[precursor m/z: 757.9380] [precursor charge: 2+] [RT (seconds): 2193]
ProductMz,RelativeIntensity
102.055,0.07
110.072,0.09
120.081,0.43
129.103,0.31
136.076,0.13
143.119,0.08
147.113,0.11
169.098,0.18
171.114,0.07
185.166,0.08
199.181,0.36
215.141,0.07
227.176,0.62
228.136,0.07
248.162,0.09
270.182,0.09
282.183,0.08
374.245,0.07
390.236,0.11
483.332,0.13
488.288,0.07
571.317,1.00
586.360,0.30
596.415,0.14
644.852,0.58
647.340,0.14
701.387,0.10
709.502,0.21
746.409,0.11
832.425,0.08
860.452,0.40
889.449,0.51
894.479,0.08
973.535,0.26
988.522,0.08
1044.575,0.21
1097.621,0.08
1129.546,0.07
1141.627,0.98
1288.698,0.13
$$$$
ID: LLFPAINVNDAVTK
Match confidence: 0.99
Modifications: none; Chemical formula: C70H115N17O20; Bonds covered: 10 of 13; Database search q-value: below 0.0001; Precursor neutral mass: 1513.861 Da
Peaks accounted for:
- imm(F), 120.081
- y1-H2O, 129.103
- internal AV-CO, 143.119
- y1, 147.113
- internal PA, 169.098
- internal AV, 171.114
- a2, 199.181
- b2, 227.176
- internal IN, 228.136
- y2, 248.162
- internal PAI, 282.183
- b3, 374.245
- y11 2+, 571.317
- y12 2+, 644.852
- y6, 647.340
- y13 2+, 701.387
- y7, 746.409
- y8, 860.452
- y9, 973.535
- y10, 1044.575
- y11, 1141.627
- y12, 1288.698

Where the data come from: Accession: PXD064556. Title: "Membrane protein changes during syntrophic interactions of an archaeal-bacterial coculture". The study covers Nitratidesulfovibrio vulgaris str. Hildenborough and Methanococcus maripaludis S2. Sample details: material: whole cells; medium: CCMA medium, anaerobic, 37 °C; time: stationary phase. Protease for the digest: trypsin. The fragmentation method was HCD, and the measurements were made on Orbitrap Exploris 480.